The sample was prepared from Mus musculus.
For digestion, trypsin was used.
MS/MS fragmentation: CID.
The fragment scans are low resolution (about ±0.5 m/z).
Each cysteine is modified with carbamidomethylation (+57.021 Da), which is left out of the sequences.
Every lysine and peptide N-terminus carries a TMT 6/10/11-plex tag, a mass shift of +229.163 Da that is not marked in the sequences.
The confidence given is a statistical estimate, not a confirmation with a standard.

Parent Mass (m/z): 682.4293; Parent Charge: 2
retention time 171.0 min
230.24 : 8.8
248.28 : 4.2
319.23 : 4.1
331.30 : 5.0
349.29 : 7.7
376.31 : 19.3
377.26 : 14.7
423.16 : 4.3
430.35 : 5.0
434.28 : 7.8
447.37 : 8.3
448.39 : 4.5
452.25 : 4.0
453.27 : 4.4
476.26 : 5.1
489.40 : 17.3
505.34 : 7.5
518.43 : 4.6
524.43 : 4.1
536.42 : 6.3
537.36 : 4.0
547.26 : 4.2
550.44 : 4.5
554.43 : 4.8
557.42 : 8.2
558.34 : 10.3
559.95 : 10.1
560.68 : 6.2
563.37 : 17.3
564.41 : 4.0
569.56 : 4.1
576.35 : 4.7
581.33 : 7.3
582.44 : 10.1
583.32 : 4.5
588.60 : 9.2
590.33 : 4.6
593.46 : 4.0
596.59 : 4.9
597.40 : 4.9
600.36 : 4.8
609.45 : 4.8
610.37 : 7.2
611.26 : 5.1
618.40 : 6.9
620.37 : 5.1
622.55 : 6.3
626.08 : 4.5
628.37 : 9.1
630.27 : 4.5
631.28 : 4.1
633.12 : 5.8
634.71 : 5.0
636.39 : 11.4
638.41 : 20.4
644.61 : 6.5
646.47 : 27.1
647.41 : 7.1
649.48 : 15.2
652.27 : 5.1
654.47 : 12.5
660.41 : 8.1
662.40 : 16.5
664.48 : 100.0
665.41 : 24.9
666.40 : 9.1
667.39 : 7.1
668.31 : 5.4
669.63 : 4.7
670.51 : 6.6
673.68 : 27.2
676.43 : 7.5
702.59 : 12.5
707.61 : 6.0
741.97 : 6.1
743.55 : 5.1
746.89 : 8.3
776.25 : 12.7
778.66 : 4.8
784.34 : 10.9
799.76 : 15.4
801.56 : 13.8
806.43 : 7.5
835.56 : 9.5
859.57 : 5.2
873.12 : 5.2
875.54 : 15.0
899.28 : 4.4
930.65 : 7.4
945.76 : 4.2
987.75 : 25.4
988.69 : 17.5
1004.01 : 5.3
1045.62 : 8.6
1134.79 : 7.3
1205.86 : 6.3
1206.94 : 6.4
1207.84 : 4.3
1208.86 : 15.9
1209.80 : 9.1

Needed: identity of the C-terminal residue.
Lysine (K)

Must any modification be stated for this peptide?
No modification to report.

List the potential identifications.
- FWVNVIK (98%)

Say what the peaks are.
349.29 is a1 | 376.31 is y1 | 377.26 is b1 | 489.40 is y2 | 563.37 is b2 | 564.41 is b2 iso1 | 588.60 is y3 | 662.40 is b3 | 673.68 is precursor-H2O++ | 702.59 is y4 | 801.56 is y5 | 875.54 is b5 | 987.75 is y6

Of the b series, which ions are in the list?
b1, b2, b3 and b5.

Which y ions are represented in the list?
y1, y2, y3, y4, y5 and y6.

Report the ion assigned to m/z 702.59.
At m/z 702.59: y4, corresponding to the last 4 residues (NVIK), charge 1+.

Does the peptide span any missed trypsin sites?
No, none.